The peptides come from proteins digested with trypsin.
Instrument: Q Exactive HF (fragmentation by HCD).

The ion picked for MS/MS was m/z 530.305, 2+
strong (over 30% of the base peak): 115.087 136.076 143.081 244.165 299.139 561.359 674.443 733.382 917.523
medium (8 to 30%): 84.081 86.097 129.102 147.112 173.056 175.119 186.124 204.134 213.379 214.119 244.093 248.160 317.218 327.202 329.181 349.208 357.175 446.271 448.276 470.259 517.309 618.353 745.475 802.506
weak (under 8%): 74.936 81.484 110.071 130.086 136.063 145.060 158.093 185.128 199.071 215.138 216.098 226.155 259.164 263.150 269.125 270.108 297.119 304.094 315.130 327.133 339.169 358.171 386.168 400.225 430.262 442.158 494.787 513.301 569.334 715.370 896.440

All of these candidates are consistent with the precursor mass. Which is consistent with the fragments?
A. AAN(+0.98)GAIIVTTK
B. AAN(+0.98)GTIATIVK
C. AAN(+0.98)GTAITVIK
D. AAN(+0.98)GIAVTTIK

Answer: A
Matches (b and y ions) = 13 for A, 7 for B, 7 for C and 8 for D.

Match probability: 99%
Fragment ions:
84.081,Imm-K-NH3
86.097,Imm-L/I
115.087,a2
129.102,y1-H2O
130.086,y1-NH3
143.081,b2
145.060,internal N(+0.98)G-CO
147.112,y1
173.056,internal N(+0.98)G
185.128,internal AI
244.093,internal AN(+0.98)G
248.160,y2
297.119,b4-H2O
315.130,b4
349.208,y3
357.175,internal N(+0.98)GAI
358.171,a5
386.168,b5
430.262,y4-H2O
448.276,y4
494.787,y10(2+)
561.359,y5
674.443,y6
745.475,y7
802.506,y8
917.523,y9